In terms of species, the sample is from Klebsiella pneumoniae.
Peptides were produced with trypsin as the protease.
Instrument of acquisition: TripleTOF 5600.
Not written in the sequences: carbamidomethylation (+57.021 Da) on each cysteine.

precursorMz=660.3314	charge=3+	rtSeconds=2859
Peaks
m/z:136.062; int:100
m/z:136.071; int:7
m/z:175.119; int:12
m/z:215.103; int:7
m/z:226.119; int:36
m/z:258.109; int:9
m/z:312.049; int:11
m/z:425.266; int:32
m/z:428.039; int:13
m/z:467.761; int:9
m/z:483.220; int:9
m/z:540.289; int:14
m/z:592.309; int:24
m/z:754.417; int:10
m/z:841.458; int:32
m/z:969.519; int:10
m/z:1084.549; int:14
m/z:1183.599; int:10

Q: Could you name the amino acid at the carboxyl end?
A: That is arginine (R).

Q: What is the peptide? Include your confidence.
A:
* VDPQAGEVVDQSTLDHLR - 0.99

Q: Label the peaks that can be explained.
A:
int. PQ 226.119
y3 425.266
y7 841.458
y10++ 592.309
y4 540.289
y9 1084.549
y1 175.119
y6 754.417
y10 1183.599
y8 969.519
int. PQAGE 483.220
int. AGE 258.109
b2 215.103

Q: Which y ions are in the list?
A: y1, y3, y4, y6, y7, y8, y9 and y10.

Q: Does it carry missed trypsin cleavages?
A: Zero.

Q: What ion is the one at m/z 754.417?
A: m/z 754.417 corresponds to y6, i.e. the last 6 residues (TLDHLR), charge 1+.